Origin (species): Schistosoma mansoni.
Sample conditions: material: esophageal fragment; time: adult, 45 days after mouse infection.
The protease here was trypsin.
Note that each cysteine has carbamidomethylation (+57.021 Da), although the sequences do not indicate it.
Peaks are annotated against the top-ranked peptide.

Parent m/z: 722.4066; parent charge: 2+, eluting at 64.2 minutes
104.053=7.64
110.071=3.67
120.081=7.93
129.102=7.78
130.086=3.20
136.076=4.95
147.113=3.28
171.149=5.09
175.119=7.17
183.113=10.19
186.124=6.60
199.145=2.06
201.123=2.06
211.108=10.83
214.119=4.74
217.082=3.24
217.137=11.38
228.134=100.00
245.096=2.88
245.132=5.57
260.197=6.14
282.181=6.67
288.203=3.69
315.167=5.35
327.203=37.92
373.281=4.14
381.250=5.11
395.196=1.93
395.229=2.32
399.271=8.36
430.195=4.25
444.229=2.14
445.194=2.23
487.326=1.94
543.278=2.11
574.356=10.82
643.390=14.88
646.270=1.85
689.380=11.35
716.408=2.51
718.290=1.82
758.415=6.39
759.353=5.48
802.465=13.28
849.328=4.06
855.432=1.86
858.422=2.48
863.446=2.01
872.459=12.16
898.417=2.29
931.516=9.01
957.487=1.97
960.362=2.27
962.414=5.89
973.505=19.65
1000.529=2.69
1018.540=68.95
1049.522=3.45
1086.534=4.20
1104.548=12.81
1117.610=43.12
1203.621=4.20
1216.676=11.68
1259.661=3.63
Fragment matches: 129.102 [y1-H2O]; 130.086 [y1-NH3]; 147.113 [y1]; 171.149 [internal VV-CO]; 186.124 [internal NV-CO]; 199.145 [internal VV]; 211.108 [b2-NH3]; 214.119 [internal NV]; 217.082 [internal SE]; 228.134 [b2]; 260.197 [y2]; 315.167 [internal SNL]; 327.203 [b3]; 373.281 [y3]; 430.195 [internal LDSN]; 445.194 [internal SELD]; 487.326 [y4]; 574.356 [y5]; 689.380 [y6]; 802.465 [y7]; 931.516 [y8]; 957.487 [b9]; 1000.529 [y9-H2O]; 1018.540 [y9]; 1117.610 [y10]; 1216.676 [y11]
Proposed peptide: LNVVSELDSNLLK
Conf.: firm, 99%
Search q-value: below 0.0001
From protein: Putative p30 dbc protein (A0A3Q0KUN0)
Protein positions: 451-463
Measured neutral mass: 1442.799 Da
Order not shown by the fragments: L1-N2
Probably mixed in: MLMDPM[+15.9949]GGIVMTNDGNAILR, charge 3, m/z 722.34; its peaks: 175.119 [y1]; 245.132 [b2]; 288.203 [y2]; 643.390 [y6]; 758.415 [y7]; 849.328 [b8]; 872.459 [y8]; 962.414 [b9]; 973.505 [y9]; 1104.548 [y10]; 1203.621 [y11]